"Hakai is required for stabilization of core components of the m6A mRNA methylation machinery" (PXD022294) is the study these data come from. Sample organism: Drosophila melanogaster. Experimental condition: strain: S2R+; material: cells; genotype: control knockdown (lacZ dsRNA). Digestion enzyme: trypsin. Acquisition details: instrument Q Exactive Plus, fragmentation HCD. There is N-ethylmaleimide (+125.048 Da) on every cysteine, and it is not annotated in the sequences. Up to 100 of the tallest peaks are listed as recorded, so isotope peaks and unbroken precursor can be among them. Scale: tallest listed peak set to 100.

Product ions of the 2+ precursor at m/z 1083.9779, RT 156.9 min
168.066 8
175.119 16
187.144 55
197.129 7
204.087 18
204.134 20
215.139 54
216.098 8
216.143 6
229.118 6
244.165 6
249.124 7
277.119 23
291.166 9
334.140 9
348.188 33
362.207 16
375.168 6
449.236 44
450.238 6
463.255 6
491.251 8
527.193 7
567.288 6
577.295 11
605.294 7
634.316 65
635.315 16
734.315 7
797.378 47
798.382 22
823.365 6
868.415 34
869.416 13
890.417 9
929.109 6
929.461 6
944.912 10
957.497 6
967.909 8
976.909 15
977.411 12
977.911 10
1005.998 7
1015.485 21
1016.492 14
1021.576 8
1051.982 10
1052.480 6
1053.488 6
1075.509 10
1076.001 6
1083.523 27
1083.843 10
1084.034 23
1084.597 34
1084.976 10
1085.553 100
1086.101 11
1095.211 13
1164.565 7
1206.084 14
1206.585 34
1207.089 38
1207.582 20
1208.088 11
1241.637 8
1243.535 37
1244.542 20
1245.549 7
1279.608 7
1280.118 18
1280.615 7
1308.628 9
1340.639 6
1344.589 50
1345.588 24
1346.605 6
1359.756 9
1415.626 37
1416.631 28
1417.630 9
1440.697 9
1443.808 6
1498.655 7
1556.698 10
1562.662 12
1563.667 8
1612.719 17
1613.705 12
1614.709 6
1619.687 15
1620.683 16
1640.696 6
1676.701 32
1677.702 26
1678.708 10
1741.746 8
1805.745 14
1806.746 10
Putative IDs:
- TIFEGGM[+15.9949]ATCFAYGQTGSGK - 0.99
PTMs: oxidation on M7 | Elemental formula: C94H139N23O32S2 | Mass error: +0.7 ppm | Share of listed intensity explained: 61% | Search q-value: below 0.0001 | Protein match: Kinesin-like protein Klp10A (Klp10A, Q960Z0) | Location: 355-374 | Order not fixed by the main ion series: T1-I2, G19-K20
Annotation:
| m/z | ion |
|---|---|
| 204.134 | y2 |
| 291.166 | y3 |
| 348.188 | y4 |
| 449.236 | y5 |
| 577.295 | y6 |
| 634.316 | y7 |
| 797.378 | y8 |
| 868.415 | y9 |
| 1015.485 | y10 |
| 1243.535 | y11 |
| 1344.589 | y12 |
| 1415.626 | y13 |
| 1562.662 | y14 |
| 1619.687 | y15 |
| 1676.701 | y16 |
| 1805.745 | y17 |
| 976.909 | y18++ |
| 215.139 | b2 |
| 362.207 | b3 |
| 491.251 | b4 |
| 605.294 | b6 |
| 823.365 | b8 |
| 1498.655 | y14-CH4SO |
| 1741.746 | y17-CH4SO |
| 944.912 | y18-CH4SO++ |
| 967.909 | y18-H2O++ |
| 197.129 | b2-H2O |
| 734.315 | b7-H2O |
| 187.144 | a2 |
| 463.255 | a4 |
| 1051.982 | p-CH4SO++ |
| 249.124 | internal-FE-CO |
| 277.119 | internal-FE |
| 334.140 | internal-FEG |
| 216.143 | b2 13C |
| 450.238 | y5 13C |
| 635.315 | y7 13C |
| 798.382 | y8 13C |
| 869.416 | y9 13C |
| 977.411 | y18++ 13C |
| 977.911 | y18++ 13C2 |
| 1016.492 | y10 13C |
| 1052.480 | p-CH4SO++ 13C |
| 1244.542 | y11 13C |
| 1245.549 | y11 13C2 |
| 1345.588 | y12 13C |
| 1416.631 | y13 13C |
| 1417.630 | y13 13C2 |
| 1563.667 | y14 13C |
| 1620.683 | y15 13C |
| 1677.702 | y16 13C |
| 1678.708 | y16 13C2 |
| 1806.746 | y17 13C |